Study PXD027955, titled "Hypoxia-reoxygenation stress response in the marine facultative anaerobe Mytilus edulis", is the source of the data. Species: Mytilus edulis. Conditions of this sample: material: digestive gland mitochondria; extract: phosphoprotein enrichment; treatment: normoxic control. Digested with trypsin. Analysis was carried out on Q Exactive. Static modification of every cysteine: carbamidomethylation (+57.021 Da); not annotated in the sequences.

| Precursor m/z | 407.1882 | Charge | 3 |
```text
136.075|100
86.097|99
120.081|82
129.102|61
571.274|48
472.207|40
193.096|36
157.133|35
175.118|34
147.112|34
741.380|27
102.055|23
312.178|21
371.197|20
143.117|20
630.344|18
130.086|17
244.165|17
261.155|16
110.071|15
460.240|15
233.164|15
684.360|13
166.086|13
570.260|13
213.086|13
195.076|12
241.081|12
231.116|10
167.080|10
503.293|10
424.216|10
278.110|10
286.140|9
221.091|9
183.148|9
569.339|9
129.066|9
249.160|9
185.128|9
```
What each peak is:
- 175.118: y1 +R
- 312.178: y2 +H
- 472.207: y3 +C
- 571.274: y4 +V
- 286.140: y4++
- 684.360: y5 +L
- 741.380: y6 +G
- 371.197: y6++
- 241.081: b2-H2O
- 102.055: a1
- 193.096: internal GY-CO
- 221.091: internal GY
- 278.110: internal GYG
- 86.097: immonium L/I
- 110.071: immonium H
- 136.075: immonium Y
Top hit: EEGYGLVCHR
Confidence in the match: 99%
Modifications: only the fixed ones
Calculated monoisotopic mass: 1218.5452 Da
Precursor mass error: -2.0 ppm
Bonds covered: 6 of 9
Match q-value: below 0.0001
Residues the ladder does not order: E1-Y4